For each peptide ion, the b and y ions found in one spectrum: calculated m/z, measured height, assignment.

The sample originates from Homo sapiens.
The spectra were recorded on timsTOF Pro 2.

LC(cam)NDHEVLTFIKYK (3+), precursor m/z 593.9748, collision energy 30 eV
274.122,100 "b2"
349.715,70 "y5(2+)"
385.150,50 "b6(2+)"
434.685,89 "b7(2+)"
438.271,69 "y3"
456.781,41 "y7(2+)"
541.750,38 "b9(2+)"
551.355,58 "y4"
570.837,78 "y9(2+)"
640.251,34 "b5"
671.827,45 "b11(2+)"
696.880,74 "y11(2+)"
698.424,44 "y5"
735.874,52 "b12(2+)"
753.901,74 "y12(2+)"
769.293,11 "b6"
799.471,78 "y6"
817.406,45 "b13(2+)"
833.917,36 "y13(2+)"
868.362,26 "b7"
912.555,59 "y7"
981.446,18 "b8"
1082.494,5 "b9"
1140.666,48 "y9"
1229.562,13 "b10"

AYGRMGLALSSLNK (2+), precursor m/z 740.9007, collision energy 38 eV
261.156,69 "y2"
374.240,65 "y3"
448.230,50 "b4"
461.272,100 "y4"
548.304,55 "y5"
579.271,45 "b5"
661.388,26 "y6"
732.425,65 "y7"
749.376,80 "b7"
820.413,50 "b8"
902.531,77 "y9"
933.497,73 "b9"
1020.530,26 "b10"
1033.571,47 "y10"
1107.562,31 "b11"
1220.646,71 "b12"
1246.694,33 "y12"
1334.688,32 "b13"

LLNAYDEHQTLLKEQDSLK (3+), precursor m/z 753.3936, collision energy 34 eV
341.218,47 "b3"
347.229,43 "y3"
412.255,62 "b4"
575.319,50 "b5"
590.314,56 "y5"
690.346,4 "b6"
719.357,56 "y6"
784.918,47 "y13(2+)"
842.431,74 "y14(2+)"
847.452,4 "y7"
923.963,40 "y15(2+)"
956.476,49 "b16(2+)"
959.481,38 "y16(2+)"
960.536,25 "y8"
999.992,49 "b17(2+)"
1016.503,100 "y17(2+)"
1073.045,65 "y18(2+)"
1174.668,18 "y10"

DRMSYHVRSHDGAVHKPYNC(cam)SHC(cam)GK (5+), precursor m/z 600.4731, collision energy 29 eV
364.165,80 "y3"
431.668,91 "y7(2+)"
501.224,79 "y4"
561.726,76 "y9(2+)"
588.256,59 "y5"
653.271,50 "b5"
692.812,81 "b11(2+)"
694.303,80 "y11(2+)"
721.323,78 "b12(2+)"
748.286,68 "y6"
756.842,35 "b13(2+)"
806.376,100 "b14(2+)"
807.867,78 "y14(2+)"

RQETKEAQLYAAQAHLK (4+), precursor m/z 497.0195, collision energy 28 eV
260.197,60 "y2"
285.167,22 "b2"
298.679,69 "y5(2+)"
322.180,100 "b5(2+)"
386.701,53 "b6(2+)"
397.256,45 "y3"
414.210,62 "b3"
422.220,76 "b7(2+)"
451.248,99 "y8(2+)"
468.293,43 "y4"
486.249,69 "b8(2+)"
515.257,97 "b4"
542.791,69 "b9(2+)"
596.352,65 "y5"
643.352,53 "b5"
667.389,62 "y6"
735.907,38 "y13(2+)"
738.426,90 "y7"
759.389,65 "b13(2+)"
772.395,30 "b6"
843.432,40 "b7"
901.489,52 "y8"
971.490,23 "b8"
1014.573,31 "y9"
1084.575,31 "b9"

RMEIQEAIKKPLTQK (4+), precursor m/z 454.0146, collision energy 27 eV
288.149,43 "b2"
376.219,31 "y3"
417.191,100 "b3"
421.777,41 "y7(2+)"
478.319,14 "y8(2+)"
489.303,32 "y4"
530.276,33 "b4"
578.358,30 "y10(2+)"
586.356,60 "y5"
658.334,38 "b5"
714.451,21 "y6"
787.377,16 "b6"
842.546,31 "y7"
858.414,21 "b7"

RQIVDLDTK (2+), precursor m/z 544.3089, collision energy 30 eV
248.160,98 "y2"
363.187,100 "y3"
398.251,61 "b3"
476.271,67 "y4"
591.298,37 "y5"
612.346,71 "b5"
725.430,40 "b6"
840.457,74 "b7"
941.505,95 "b8"

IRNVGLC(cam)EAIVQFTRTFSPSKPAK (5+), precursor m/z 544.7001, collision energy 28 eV
315.203,32 "y3"
540.325,79 "b5"
563.805,84 "b10(2+)"
627.382,35 "y6"
653.409,52 "b6"
683.878,48 "y12(2+)"
714.414,51 "y7"
747.907,79 "y13(2+)"
797.441,100 "y14(2+)"
801.427,27 "b14(2+)"
813.440,60 "b7"
853.983,65 "y15(2+)"
889.502,70 "y16(2+)"
942.483,50 "b8"
1013.520,36 "b9"